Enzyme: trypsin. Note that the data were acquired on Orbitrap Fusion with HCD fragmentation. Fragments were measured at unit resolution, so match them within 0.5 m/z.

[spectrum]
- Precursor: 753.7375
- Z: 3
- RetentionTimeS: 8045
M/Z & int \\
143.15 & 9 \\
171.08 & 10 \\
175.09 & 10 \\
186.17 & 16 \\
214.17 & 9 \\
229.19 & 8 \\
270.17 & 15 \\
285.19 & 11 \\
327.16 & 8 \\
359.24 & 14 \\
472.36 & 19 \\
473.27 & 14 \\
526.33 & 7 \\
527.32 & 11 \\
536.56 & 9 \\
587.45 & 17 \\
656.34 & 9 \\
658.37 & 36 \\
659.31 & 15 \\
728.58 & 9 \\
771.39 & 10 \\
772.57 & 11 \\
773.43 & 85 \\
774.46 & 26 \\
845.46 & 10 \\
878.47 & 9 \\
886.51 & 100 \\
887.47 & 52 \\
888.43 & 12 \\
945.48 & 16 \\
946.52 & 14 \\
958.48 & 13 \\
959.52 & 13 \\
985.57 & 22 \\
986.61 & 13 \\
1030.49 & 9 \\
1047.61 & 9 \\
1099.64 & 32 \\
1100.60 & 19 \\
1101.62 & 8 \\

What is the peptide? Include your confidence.
STVANAFADLGINVIDADIIAR
ID confidence: firm
Could also be: none found

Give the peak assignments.
b2-H2O 171.08 | y1 175.09 | y2-NH3 229.19 | b3-H2O 270.17 | y3 or b4 359.24 | y4 472.36 | b6-H2O 526.33 | b6-NH3 527.32 | y5 587.45 | y6 658.37 | y6 13C 659.31 | y7 773.43 | y7 13C 774.46 | y8 886.51 | y8 13C 887.47 | y9 985.57 | b11-NH3 1030.49 | b11 1047.61 | y10 1099.64 | y10 13C 1100.60

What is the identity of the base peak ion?
The ion y8 gives the peak at m/z 886.51; it corresponds to the last 8 residues (IDADIIAR), charge 1+.

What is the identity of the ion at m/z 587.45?
The peak at m/z 587.45 comes from y5, that is, the last 5 residues (DIIAR), charge 1+.

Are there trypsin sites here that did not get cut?
Zero missed sites.

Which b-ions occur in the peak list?
b11.